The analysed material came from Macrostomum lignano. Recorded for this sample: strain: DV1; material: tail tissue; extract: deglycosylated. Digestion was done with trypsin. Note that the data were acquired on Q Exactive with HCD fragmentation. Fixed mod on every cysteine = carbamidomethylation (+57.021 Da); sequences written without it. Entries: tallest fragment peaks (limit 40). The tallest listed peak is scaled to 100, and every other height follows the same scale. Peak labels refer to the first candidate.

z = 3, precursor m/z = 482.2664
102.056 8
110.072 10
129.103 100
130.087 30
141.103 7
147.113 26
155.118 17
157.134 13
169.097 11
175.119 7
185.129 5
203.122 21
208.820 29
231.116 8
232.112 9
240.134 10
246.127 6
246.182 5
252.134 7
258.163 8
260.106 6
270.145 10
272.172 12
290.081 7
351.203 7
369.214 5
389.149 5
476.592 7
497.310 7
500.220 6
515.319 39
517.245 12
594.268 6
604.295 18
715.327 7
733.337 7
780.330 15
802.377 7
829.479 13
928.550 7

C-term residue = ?
That is lysine (K).

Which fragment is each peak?
102.056 Imm-E, 129.103 y_1-H2O+, 130.087 y_1-NH3+, 147.113 y_1+, 240.134 b_2-H2O+, 246.182 y_2+, 252.134 internal PAT-H2O, 258.163 y_5++, 270.145 internal PAT, 369.214 internal PATV, 389.149 internal ECV, 476.592 precursor-NH3+++, 497.310 y_5-H2O+, 500.220 b_4-NH3+, 515.319 y_5+, 517.245 b_4+, 802.377 b_7+, 829.479 y_8+, 928.550 y_9+

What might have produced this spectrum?
* KECVVGEKPATVK, 99%

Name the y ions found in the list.
y1, y2, y5, y8 and y9.

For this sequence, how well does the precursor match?
Theoretical m/z = 482.2658, thus error = +1.3 ppm.

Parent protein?
40S ribosomal protein S15 (BOX15_Mlig001018g10, A0A267ENC9), residues 64 to 76.